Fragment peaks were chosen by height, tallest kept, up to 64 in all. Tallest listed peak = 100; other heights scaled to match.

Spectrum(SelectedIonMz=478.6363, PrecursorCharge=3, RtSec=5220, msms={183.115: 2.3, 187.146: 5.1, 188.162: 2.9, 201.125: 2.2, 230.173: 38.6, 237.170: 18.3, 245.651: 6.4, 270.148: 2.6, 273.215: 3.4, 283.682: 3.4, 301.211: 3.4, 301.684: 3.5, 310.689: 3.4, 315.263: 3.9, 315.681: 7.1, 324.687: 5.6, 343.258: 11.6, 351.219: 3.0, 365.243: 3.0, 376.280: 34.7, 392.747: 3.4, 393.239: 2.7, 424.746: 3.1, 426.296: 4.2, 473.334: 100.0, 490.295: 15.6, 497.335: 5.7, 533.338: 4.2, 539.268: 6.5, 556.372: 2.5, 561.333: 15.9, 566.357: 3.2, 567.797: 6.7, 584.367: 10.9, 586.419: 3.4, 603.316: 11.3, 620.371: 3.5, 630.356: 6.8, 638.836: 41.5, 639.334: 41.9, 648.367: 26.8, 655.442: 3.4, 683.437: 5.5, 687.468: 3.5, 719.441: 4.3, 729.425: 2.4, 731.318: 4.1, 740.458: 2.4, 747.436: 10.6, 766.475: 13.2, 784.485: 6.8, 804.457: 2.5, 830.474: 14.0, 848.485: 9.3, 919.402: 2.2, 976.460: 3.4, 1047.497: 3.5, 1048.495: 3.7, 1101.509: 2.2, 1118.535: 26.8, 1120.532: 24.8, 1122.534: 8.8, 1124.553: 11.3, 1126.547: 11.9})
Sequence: [+229.1629]-LM[+15.9949]ASVTLPK[+229.1629] (prob. 0.99)
Modified residues: a TMT 6/10/11-plex tag on the N-terminus, oxidation on M2 and a TMT 6/10/11-plex tag on K9; Molecular formula: C59[13C]8H118N12[15N]2O17S; Calculated mass: 1432.8729 Da; Precursor error: +9.9 ppm; Explained intensity: 55%; Bonds covered: 8 of 8; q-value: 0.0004; From protein: Superfamily I DNA/RNA helicase (Dhaf_0634, B8FV53); Species: Desulfitobacterium hafniense; Order not shown by the fragments: none
Peak labels: 376.280 [y1] | 473.334 [y2] | 237.170 [y2²⁺] | 586.419 [y3] | 687.468 [y4] | 343.258 [b1] | 490.295 [b2] | 561.333 [b3] | 648.367 [b4] | 747.436 [b5] | 848.485 [b6] | 426.296 [b2-CH4SO] | 497.335 [b3-CH4SO] | 584.367 [b4-CH4SO] | 630.356 [b4-H2O] | 683.437 [b5-CH4SO] | 729.425 [b5-H2O] | 784.485 [b6-CH4SO] | 830.474 [b6-H2O] | 315.263 [a1] | 533.338 [a3] | 620.371 [a4] | 719.441 [a5] | 183.115 [internal VT-H2O] | 201.125 [internal VT] | 230.173 [cleaved tag]

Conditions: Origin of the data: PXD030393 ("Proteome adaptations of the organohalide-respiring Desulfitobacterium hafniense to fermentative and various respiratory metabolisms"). Material from Desulfitobacterium hafniense DCB-2 was analysed. The sample: strain: DCB-2; material: cells; extract: OFF-Gel peptide fraction; fraction: 12. Digest: trypsin. Mass spectrometer: Orbitrap Fusion Lumos. Fragmentation method: HCD.